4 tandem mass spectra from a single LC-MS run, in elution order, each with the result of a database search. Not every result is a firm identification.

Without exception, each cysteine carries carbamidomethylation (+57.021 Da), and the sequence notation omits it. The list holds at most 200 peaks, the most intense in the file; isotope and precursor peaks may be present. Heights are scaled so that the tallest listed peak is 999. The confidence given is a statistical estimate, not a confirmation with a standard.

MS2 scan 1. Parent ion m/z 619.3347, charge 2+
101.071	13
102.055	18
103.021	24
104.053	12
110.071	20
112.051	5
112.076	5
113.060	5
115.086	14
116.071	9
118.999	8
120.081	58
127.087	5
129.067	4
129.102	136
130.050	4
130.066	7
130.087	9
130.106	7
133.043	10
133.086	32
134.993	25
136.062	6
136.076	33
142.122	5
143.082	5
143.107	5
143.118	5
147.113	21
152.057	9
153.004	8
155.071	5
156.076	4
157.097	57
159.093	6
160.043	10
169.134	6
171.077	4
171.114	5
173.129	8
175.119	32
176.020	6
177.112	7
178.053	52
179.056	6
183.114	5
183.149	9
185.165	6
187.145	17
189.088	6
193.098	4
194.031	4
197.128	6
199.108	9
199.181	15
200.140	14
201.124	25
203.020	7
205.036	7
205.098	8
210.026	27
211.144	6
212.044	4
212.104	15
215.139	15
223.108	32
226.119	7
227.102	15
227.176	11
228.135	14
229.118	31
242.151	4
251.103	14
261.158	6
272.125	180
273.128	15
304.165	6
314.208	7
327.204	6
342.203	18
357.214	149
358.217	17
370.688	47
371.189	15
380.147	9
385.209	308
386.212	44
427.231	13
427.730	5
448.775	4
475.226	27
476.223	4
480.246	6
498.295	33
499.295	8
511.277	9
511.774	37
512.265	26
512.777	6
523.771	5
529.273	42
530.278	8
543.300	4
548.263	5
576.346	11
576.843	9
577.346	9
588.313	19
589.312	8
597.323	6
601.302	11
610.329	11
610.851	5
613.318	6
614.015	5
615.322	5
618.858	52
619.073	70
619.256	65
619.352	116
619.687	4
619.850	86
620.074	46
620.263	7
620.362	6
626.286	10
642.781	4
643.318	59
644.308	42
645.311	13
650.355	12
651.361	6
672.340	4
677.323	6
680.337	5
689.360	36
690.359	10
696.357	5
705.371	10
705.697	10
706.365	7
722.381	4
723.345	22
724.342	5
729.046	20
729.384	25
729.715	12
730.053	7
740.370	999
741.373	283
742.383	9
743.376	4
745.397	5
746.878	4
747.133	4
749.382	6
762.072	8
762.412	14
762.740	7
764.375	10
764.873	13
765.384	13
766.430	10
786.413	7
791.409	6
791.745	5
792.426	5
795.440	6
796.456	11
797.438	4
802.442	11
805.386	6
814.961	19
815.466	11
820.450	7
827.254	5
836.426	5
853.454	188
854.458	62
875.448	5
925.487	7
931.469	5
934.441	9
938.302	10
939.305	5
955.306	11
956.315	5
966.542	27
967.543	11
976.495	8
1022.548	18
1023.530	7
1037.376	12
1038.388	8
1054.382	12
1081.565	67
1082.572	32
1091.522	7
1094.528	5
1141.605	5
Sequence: [+43.0058]-IDIIPNPQER (probable, 85%)
PTMs: carbamylation on the N-terminus; Error: +6.9 ppm; Share of listed intensity explained: 61%; Stretches of unproven order: P7-Q8
Peak assignments: 101.071 -> imm Q; 102.055 -> imm E; 129.102 -> a1; 157.097 -> b1; 175.119 -> y1; 183.149 -> int. IP-CO; 199.181 -> int. II-CO; 201.124 -> int. DI-CO; 211.144 -> int. IP; 212.104 -> int. PN; 226.119 -> int. PQ; 227.176 -> int. II; 229.118 -> int. DI; 272.125 -> b2; 273.128 -> b2 iso1; 304.165 -> y2; 342.203 -> int. DII; 357.214 -> a3; 358.217 -> a3 iso1; 370.688 -> y6++; 371.189 -> y6++ iso1; 385.209 -> b3; 386.212 -> b3 iso1; 427.231 -> y7++; 427.730 -> y7++ iso1; 498.295 -> b4; 499.295 -> b4 iso1; 529.273 -> y4; 530.278 -> y4 iso1; 610.329 -> parent-H2O++; 626.286 -> y5-NH3; 643.318 -> y5; 723.345 -> y6-NH3; 724.342 -> y6-NH3 iso1; 740.370 -> y6; 741.373 -> y6 iso1; 742.383 -> y6 iso2; 836.426 -> y7-NH3; 853.454 -> y7; 854.458 -> y7 iso1; 966.542 -> y8; 967.543 -> y8 iso1; 1081.565 -> y9; 1082.572 -> y9 iso1

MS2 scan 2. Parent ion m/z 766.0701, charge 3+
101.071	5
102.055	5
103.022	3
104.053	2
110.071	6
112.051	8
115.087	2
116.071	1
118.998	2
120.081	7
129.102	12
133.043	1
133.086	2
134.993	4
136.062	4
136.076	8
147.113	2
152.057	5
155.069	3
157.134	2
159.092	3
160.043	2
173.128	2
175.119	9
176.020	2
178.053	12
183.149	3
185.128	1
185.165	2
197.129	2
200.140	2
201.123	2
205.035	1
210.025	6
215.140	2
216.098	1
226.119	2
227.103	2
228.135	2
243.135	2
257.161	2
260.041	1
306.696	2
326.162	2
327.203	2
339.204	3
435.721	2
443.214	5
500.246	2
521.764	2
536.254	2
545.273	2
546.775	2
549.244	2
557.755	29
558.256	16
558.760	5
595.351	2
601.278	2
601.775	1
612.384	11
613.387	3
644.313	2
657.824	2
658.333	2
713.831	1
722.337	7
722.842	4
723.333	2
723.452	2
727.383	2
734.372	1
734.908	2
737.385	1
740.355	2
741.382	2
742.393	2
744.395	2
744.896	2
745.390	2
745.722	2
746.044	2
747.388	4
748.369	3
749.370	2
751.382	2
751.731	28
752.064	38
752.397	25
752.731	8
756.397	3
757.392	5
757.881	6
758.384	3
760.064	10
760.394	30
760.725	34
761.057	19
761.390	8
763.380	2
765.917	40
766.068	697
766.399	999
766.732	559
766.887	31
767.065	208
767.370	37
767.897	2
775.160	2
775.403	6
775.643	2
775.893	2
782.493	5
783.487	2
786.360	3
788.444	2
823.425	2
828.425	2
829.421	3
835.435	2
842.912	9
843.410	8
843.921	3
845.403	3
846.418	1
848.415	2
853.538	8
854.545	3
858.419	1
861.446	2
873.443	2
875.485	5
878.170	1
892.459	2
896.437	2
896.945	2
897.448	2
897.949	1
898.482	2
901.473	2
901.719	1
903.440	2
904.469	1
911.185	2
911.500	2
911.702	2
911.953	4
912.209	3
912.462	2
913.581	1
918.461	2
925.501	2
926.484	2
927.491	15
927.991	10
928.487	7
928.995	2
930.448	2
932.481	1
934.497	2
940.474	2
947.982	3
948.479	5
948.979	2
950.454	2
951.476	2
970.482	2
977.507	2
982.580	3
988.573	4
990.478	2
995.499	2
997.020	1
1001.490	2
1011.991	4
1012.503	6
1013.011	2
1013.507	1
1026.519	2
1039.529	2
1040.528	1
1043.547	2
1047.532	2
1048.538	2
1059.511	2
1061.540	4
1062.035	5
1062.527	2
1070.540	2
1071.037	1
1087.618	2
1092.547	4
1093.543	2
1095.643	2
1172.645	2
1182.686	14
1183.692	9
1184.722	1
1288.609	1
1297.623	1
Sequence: [+43.0058]-GWRPSSREDSLEAGLPLQVR (favoured, 70%)
Peak assignments: 101.071 -> imm Q; 102.055 -> imm E; 159.092 -> imm W; 173.128 -> int. SL-CO; 175.119 -> y1; 200.140 -> int. QV-CO; 201.123 -> int. SL; 215.140 -> int. LE-CO; 228.135 -> int. QV; 243.135 -> int. LE; 257.161 -> y2-NH3; 306.696 -> y5++; 339.204 -> int. PLQ; 435.721 -> b7++; 443.214 -> b3; 500.246 -> b8++; 549.244 -> b9-NH3++; 557.755 -> b9++; 558.256 -> b9++ iso1; 558.760 -> b9++ iso2; 595.351 -> y5-NH3; 601.278 -> b10++; 601.775 -> b10++ iso1; 612.384 -> y5; 613.387 -> y5 iso1; 657.824 -> b11++; 713.831 -> b12-NH3++; 722.337 -> b12++; 722.842 -> b12++ iso1; 760.064 -> parent-H2O+++; 760.394 -> parent-NH3+++; 760.725 -> parent-NH3+++ iso1; 761.057 -> parent-NH3+++ iso2; 761.390 -> parent-NH3+++ iso3; 766.068 -> parent+++; 766.399 -> parent+++ iso1; 766.732 -> parent+++ iso2; 767.065 -> parent+++ iso3; 782.493 -> y7; 786.360 -> b14++; 835.435 -> y15++; 842.912 -> b15++; 843.410 -> b15++ iso1; 853.538 -> y8; 854.545 -> y8 iso1; 927.491 -> y17++; 927.991 -> y17++ iso1; 928.487 -> y17++ iso2; 928.995 -> y17++ iso3; 947.982 -> b17++; 948.479 -> b17++ iso1; 948.979 -> b17++ iso2; 982.580 -> y9; 997.020 -> y18-NH3++; 1011.991 -> b18++; 1061.540 -> b19++; 1062.035 -> b19++ iso1; 1062.527 -> b19++ iso2; 1095.643 -> y10; 1182.686 -> y11; 1183.692 -> y11 iso1

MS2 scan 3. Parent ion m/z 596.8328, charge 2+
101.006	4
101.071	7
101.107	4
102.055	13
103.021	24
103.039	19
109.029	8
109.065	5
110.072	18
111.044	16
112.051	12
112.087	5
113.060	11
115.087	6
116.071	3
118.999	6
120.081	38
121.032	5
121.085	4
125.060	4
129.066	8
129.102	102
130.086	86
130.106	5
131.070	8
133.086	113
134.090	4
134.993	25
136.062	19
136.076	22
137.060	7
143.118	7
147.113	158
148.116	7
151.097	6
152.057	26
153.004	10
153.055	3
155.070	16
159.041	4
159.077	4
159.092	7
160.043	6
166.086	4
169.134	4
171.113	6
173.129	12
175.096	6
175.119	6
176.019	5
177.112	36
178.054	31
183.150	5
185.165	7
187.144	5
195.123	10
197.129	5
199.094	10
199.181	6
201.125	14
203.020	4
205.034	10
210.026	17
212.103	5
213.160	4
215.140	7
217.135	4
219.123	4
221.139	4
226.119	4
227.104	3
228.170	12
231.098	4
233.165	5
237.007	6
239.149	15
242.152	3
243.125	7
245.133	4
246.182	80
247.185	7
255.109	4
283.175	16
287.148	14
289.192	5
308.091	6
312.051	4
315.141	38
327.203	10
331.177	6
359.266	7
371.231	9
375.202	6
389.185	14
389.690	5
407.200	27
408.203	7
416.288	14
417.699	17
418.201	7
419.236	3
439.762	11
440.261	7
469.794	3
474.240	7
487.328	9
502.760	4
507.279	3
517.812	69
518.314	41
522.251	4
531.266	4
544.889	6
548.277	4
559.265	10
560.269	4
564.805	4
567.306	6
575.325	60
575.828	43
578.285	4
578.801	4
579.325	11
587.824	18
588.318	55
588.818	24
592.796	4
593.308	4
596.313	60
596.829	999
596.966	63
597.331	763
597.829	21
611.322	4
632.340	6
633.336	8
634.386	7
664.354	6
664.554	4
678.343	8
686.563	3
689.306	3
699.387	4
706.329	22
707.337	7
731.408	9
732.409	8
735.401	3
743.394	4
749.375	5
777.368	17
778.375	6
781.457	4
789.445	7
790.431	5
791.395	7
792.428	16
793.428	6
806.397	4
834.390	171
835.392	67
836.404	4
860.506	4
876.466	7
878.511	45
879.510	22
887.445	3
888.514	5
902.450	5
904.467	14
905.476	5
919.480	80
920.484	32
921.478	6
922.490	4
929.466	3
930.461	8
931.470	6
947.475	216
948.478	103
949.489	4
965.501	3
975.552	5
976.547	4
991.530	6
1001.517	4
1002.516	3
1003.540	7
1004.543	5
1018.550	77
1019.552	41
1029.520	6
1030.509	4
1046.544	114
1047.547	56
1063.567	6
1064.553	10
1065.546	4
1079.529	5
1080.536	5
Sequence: [+43.0058]-DRPFFAGLVK (favoured, 70%)
Peak assignments: 101.071 -> int. AG-CO; 101.107 -> imm K; 112.087 -> imm R-NH3; 120.081 -> imm F; 121.085 -> imm F iso1; 129.066 -> int. AG; 129.102 -> y1-H2O; 130.086 -> y1-NH3; 130.106 -> y1-H2O iso1; 143.118 -> int. GL-CO; 147.113 -> y1; 148.116 -> y1 iso1; 159.041 -> b1; 171.113 -> int. GL; 185.165 -> int. LV-CO; 213.160 -> int. LV; 228.170 -> y2-H2O; 242.152 -> int. AGL; 246.182 -> y2; 247.185 -> y2 iso1; 287.148 -> a2; 315.141 -> b2; 359.266 -> y3; 389.185 -> b6++; 389.690 -> b6++ iso1; 416.288 -> y4; 417.699 -> b7++; 418.201 -> b7++ iso1; 439.762 -> y8++; 440.261 -> y8++ iso1; 474.240 -> b8++; 487.328 -> y5; 517.812 -> y9++; 518.314 -> y9++ iso1; 531.266 -> a4; 559.265 -> b4; 560.269 -> b4 iso1; 587.824 -> parent-H2O++; 588.318 -> parent-NH3++; 588.818 -> parent-NH3++ iso1; 596.829 -> parent++; 597.331 -> parent++ iso1; 597.829 -> parent++ iso2; 633.336 -> int. PFFAGL; 689.306 -> b5-NH3; 706.329 -> b5; 707.337 -> b5 iso1; 749.375 -> a6; 777.368 -> b6; 778.375 -> b6 iso1; 781.457 -> y7; 806.397 -> a7; 834.390 -> b7; 835.392 -> b7 iso1; 878.511 -> y8; 879.510 -> y8 iso1; 919.480 -> a8; 920.484 -> a8 iso1; 929.466 -> b8-H2O; 947.475 -> b8; 948.478 -> b8 iso1; 949.489 -> b8 iso2; 1018.550 -> a9; 1019.552 -> a9 iso1; 1029.520 -> b9-NH3; 1046.544 -> b9; 1047.547 -> b9 iso1

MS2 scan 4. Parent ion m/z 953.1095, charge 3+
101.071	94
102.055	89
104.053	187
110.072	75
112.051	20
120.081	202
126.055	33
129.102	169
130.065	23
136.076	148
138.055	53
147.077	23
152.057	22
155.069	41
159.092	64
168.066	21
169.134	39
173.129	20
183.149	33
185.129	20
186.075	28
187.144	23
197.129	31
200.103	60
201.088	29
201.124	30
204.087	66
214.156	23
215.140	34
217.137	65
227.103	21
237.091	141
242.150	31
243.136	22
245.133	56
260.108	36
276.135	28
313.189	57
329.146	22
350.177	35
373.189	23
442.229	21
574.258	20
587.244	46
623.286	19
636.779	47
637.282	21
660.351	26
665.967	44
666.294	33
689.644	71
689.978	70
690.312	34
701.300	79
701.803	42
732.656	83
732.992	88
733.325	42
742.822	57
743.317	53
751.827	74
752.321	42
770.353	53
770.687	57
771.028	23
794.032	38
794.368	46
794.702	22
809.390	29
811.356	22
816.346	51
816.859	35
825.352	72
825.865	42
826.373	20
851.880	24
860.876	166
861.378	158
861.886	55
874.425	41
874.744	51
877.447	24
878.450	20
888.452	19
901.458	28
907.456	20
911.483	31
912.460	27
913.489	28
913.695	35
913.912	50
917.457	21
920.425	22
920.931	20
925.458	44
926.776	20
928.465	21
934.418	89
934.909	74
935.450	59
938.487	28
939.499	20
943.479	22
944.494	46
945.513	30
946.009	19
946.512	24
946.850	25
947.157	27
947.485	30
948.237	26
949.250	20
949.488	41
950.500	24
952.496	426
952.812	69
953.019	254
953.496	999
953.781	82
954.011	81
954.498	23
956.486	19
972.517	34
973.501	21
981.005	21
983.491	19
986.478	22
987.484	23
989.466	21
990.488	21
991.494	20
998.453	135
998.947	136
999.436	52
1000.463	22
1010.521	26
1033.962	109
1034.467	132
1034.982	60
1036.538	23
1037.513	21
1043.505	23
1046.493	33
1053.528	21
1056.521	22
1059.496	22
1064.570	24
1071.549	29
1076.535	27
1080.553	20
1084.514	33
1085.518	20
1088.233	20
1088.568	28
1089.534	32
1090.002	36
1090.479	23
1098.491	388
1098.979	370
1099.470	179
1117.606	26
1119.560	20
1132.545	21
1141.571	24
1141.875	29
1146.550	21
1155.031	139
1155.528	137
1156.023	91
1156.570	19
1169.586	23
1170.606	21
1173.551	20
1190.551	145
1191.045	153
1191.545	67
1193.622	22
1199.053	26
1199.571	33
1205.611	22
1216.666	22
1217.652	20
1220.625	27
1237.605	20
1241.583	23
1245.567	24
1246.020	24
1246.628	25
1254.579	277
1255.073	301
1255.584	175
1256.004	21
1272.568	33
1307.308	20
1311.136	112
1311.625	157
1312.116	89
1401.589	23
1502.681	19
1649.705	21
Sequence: PEEVHHGEEEVETFAFQAEIAQLMS (secure, 99%)
PTMs: none; Error: +5.4 ppm; Share of listed intensity explained: 42%; Protein's organism: Homo sapiens; Stretches of unproven order: P1-E2, E3-E10, M24-S25
Peak assignments: 101.071 -> imm Q; 102.055 -> imm E; 104.053 -> imm M; 110.072 -> imm H; 120.081 -> imm F; 185.129 -> int. IA; 200.103 -> int. QA; 201.088 -> int. AE; 214.156 -> int. QL-CO; 215.140 -> int. EI-CO; 217.137 -> int. LM-CO; 227.103 -> b2; 237.091 -> y2; 242.150 -> int. QL; 243.136 -> int. EI; 245.133 -> int. LM; 276.135 -> int. FQ; 313.189 -> int. IAQ; 329.146 -> int. QAE; 350.177 -> y3; 442.229 -> int. QAEI; 574.258 -> b5-H2O; 587.244 -> b10++; 636.779 -> b11++; 637.282 -> b11++ iso1; 701.300 -> b12++; 701.803 -> b12++ iso1; 742.822 -> b13-H2O++; 743.317 -> b13-H2O++ iso1; 751.827 -> b13++; 816.346 -> b14-H2O++; 825.352 -> b14++; 851.880 -> b15-H2O++; 860.876 -> b15++; 861.378 -> b15++ iso1; 861.886 -> b15++ iso2; 934.418 -> b16++; 990.488 -> y9; 991.494 -> y9 iso1; 998.453 -> b17++; 998.947 -> b17++ iso1; 1033.962 -> b18++; 1034.467 -> b18++ iso1; 1098.491 -> b19++; 1119.560 -> y10-H2O; 1155.031 -> b20++; 1155.528 -> b20++ iso1; 1156.023 -> b20++ iso2; 1190.551 -> b21++; 1191.045 -> b21++ iso1; 1191.545 -> b21++ iso2; 1245.567 -> b22-H2O++; 1254.579 -> b22++; 1255.073 -> b22++ iso1; 1255.584 -> b22++ iso2; 1272.568 -> b11; 1311.136 -> b23++; 1401.589 -> b12; 1649.705 -> b14

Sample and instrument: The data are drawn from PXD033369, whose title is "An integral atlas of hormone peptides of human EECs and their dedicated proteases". Species sampled: Homo sapiens. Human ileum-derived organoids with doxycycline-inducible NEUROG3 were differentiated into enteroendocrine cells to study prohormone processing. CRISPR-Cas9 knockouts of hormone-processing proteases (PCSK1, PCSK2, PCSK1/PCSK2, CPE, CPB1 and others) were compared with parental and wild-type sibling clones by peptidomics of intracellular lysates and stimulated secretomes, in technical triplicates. Sample conditions: genotype: CPE knockout. Digestion protease: trypsin. Instrument: Orbitrap Exploris 480.